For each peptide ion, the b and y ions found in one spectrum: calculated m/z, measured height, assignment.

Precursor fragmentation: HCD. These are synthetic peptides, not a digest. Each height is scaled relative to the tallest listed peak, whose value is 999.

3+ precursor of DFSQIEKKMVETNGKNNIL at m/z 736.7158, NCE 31
132.102	434	y1
245.186	250	y2
263.103	999	b2
350.135	339	b3
478.193	262	b4
554.279	228	b9++
591.277	350	b5
603.813	207	b10++
658.388	226	y6
668.334	184	b11++
680.866	118	y12++
718.858	129	b12++
744.914	196	y13++
772.431	219	y7
775.880	86	b13++
804.390	131	b14++
809.435	247	y14++
865.977	164	y15++
868.438	283	b15++
873.479	285	y8
925.459	306	b16++
973.522	410	y17++
976.510	165	b8
982.481	560	b17++
1002.521	234	y9

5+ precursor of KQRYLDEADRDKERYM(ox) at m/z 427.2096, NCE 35
166.053	999	y1
288.666	51	b4++
329.117	174	y2
338.499	210	y7+++
345.208	118	b5++
371.681	115	y5++
400.521	284	y9+++
402.722	626	b6++
443.535	77	y10+++
464.229	206	b11+++
467.243	233	b7++
481.877	115	y11+++
485.218	338	y3
506.927	79	b12+++
507.245	389	y7++
549.941	127	b13+++
560.275	212	b9++
564.759	496	y8++
600.277	864	y9++
625.960	82	y14+++
664.799	419	y10++
695.839	165	b11++
722.312	576	y11++
742.355	103	y5

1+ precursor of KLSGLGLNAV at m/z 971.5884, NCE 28
242.186	33	b2
303.166	66	y3
329.218	47	b3
386.240	74	b4
416.250	26	y4
473.272	21	y5
499.324	601	b5
556.345	282	b6
586.356	84	y6
643.377	146	y7
669.429	999	b7
730.409	284	y8
783.472	662	b8
843.493	122	y9
854.509	867	b9

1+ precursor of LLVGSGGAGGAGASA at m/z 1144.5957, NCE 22
470.297	30	b5
490.226	177	y7
561.263	124	y8
584.340	65	b7
618.284	218	y9
655.377	479	b8
675.306	351	y10
712.399	240	b9
762.338	170	y11
769.420	278	b10
819.359	739	y12
840.457	679	b11
897.479	275	b12
918.428	494	y13
968.516	999	b13
1055.548	637	b14

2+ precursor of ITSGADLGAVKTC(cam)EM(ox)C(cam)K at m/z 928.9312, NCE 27
307.143	133	y2
454.179	146	y3
545.257	365	b6
656.807	309	y11++
658.341	117	b7
714.320	117	y12++
715.362	105	b8
743.252	100	y5
778.349	241	y14++
786.399	102	b9
821.865	999	y15++
844.300	315	y6
872.389	423	y16++
885.468	124	b10
972.395	463	y7
1071.463	392	y8
1142.500	160	y9
1199.522	642	y10
1312.606	386	y11
1403.683	131	b14
1427.633	133	y12

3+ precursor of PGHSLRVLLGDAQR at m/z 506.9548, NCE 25
155.081	204	b2
175.119	80	y1
292.140	113	b3
374.215	253	y3
374.217	253	b7++
430.759	362	b8++
487.301	258	b9++
489.242	72	y4
546.263	357	y5
570.846	78	y10++
573.325	121	b11++
614.362	999	y11++
659.347	292	y6
672.873	367	b13++
682.891	377	y12++
711.402	822	y13++

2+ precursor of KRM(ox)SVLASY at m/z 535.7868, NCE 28
182.081	807	y1
269.113	999	y2
309.673	41	b5++
340.150	120	y3
366.215	156	b6++
401.734	630	b7++
445.250	654	b8++
453.234	35	y4
618.339	221	b5
731.423	456	b6
802.460	747	b7
889.492	134	b8
942.471	45	y8

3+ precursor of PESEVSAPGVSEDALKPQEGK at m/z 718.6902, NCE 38
147.113	169	y1
204.134	168	y2
227.103	504	b2
314.135	257	b3
333.177	163	y3
443.177	285	b4
461.235	53	y4
493.269	29	y9++
542.246	119	b5
558.288	999	y5
601.307	65	y11++
629.278	45	b6
650.841	21	y12++
686.383	233	y6
700.315	103	b7
727.878	237	y14++
763.396	28	y15++
799.467	72	y7
854.389	83	b9
870.504	90	y8
985.531	83	y9
1114.574	46	y10
1201.606	124	y11
1357.696	53	y13
1454.749	66	y14

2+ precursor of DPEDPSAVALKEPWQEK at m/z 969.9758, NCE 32
147.113	74	y1
213.087	317	b2
276.155	165	y2
342.130	695	b3
404.214	121	y3
457.157	840	b4
554.209	92	b5
590.293	54	y4
641.241	46	b6
649.859	28	y11++
687.346	999	y5
693.375	47	y12++
712.278	195	b7
741.901	959	y13++
799.415	225	y14++
811.347	228	b8
816.389	275	y6
882.384	117	b9
912.462	482	y16++
944.484	347	y7
995.468	48	b10
1057.568	289	y8
1128.605	539	y9
1227.673	223	y10
1252.606	84	b12
1298.710	107	y11
1385.742	92	y12
1482.795	434	y13
1535.738	24	b14
1597.822	73	y14

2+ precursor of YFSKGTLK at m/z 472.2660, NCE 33
147.113	643	y1
260.197	147	y2
311.139	116	b2
317.200	21	y6++
361.245	50	y3
390.734	212	y7++
418.266	290	y4
546.361	165	y5
633.393	999	y6
684.335	23	b6
780.461	567	y7

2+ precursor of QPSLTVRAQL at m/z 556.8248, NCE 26
132.102	137	y1
226.119	26	b2
260.160	38	y2
313.151	13	b3
331.198	37	y3
400.753	28	y7++
426.235	86	b4
427.248	56	b8++
444.269	23	y8++
487.299	351	y4
491.277	173	b9++
492.795	87	y9++
586.367	475	y5
626.351	16	b6
687.415	999	y6
800.499	103	y7
887.531	441	y8
984.584	27	y9

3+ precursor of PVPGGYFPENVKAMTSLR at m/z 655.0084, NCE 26
175.119	18	y1
197.128	177	b2
476.283	5	y4
510.287	10	y9++
607.323	22	y5
623.335	92	y11++
678.360	45	y6
696.869	91	y12++
718.356	7	b7
778.401	27	y13++
806.455	29	y7
806.911	79	y14++
835.422	145	y15++
883.948	999	y16++
1245.662	62	y11

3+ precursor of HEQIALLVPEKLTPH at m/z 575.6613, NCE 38
156.077	753	y1
198.087	2	b3++
253.130	999	y2
254.629	36	b4++
267.109	310	b2
290.148	231	b5++
298.182	25	y5++
346.690	43	b6++
354.177	187	y3
362.703	15	y6++
395.167	261	b3
403.232	7	b7++
411.229	469	y7++
452.766	2	b8++
460.764	22	y8++
467.261	72	y4
508.251	326	b4
579.289	723	b5
595.356	147	y5
692.373	795	b6
724.399	66	y6
805.457	259	b7
821.452	260	y7
904.525	33	b8
920.520	25	y8
1033.604	6	y9
1146.688	3	y10
1217.725	3	y11